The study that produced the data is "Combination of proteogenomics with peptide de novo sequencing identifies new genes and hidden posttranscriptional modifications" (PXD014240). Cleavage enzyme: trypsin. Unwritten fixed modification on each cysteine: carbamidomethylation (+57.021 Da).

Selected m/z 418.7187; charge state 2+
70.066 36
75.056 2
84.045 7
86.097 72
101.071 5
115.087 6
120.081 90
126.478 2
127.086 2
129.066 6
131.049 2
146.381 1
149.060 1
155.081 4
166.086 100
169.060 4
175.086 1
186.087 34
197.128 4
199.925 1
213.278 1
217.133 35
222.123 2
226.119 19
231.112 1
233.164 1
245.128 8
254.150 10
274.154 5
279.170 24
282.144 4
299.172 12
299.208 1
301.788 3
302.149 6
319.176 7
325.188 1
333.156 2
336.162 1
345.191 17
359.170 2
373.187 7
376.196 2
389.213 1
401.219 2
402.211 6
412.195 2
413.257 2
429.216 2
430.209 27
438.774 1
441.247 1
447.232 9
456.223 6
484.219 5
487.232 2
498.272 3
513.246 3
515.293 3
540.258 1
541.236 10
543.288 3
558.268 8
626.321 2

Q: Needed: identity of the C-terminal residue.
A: Residue: phenylalanine (F).

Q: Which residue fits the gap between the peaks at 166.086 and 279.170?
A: The gap amounts to 113.084; the matching residue is leucine or isoleucine (L/I) at residue mass 113.084.

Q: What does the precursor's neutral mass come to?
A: 835.423 Da. Working: subtract the proton mass 1.00728 from the m/z, then multiply by 2.

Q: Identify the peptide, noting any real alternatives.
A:
#1 AGPFGQLF: 98%

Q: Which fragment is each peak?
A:
  166.09 y1
  120.08 immonium F
  86.10 immonium L/I
  70.07 immonium P
  217.13 internal PF-CO
  186.09 internal GQ
  430.21 b5
  279.17 y2
  226.12 b3
  345.19 a4
  299.17 internal GQL
  541.24 b6-NH3
  558.27 b6
  245.13 internal PF
  84.05 immonium Q-NH3
  373.19 b4
  302.15 internal GPF
  129.07 b2
  402.21 a5
  101.07 a2
  155.08 internal GP
  333.16 internal FGQ
  359.17 internal GPFG
  127.09 internal GP-CO
  412.20 b5-H2O
  540.26 b6-H2O

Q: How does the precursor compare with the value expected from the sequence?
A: By calculation the m/z is 418.7187, which means an error of 0.0 ppm.